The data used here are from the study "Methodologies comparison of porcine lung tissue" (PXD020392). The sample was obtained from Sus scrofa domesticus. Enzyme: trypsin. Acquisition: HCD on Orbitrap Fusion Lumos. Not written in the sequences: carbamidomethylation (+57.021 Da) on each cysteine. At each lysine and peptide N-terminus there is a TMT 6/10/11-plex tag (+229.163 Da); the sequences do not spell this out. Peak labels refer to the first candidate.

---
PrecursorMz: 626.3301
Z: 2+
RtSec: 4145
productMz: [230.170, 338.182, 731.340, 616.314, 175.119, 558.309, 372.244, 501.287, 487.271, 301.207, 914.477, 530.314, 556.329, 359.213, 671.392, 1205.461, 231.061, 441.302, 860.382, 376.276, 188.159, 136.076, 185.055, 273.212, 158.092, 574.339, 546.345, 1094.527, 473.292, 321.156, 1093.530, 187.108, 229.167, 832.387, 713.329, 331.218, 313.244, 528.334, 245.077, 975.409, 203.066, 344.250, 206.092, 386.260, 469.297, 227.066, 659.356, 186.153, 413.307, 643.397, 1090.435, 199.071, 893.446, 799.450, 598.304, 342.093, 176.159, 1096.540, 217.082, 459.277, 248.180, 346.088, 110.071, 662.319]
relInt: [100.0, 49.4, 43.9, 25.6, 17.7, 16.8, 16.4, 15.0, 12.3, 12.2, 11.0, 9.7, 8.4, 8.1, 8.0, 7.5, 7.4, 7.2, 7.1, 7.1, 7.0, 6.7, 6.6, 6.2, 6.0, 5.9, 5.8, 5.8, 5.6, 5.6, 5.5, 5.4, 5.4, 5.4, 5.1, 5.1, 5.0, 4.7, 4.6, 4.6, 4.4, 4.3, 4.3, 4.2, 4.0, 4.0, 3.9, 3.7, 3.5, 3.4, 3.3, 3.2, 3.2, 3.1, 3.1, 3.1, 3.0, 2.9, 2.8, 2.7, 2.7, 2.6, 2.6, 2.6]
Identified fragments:
136.08: immonium Y
158.09: y1-NH3
175.12: y1
230.17: cleaved tag
321.16: y2-NH3
331.22: a1
338.18: y2
359.21: b1
459.28: a2
487.27: b2
530.31: a3
558.31: b3
643.40: a4
671.39: b4
799.45: b5
893.45: y7
914.48: b6
Putative IDs:
1. EQALQDYR (secure, 99%)
PTMs: only the fixed ones; Monoisotopic mass: 1250.6458 Da; Share of listed intensity explained: 46%; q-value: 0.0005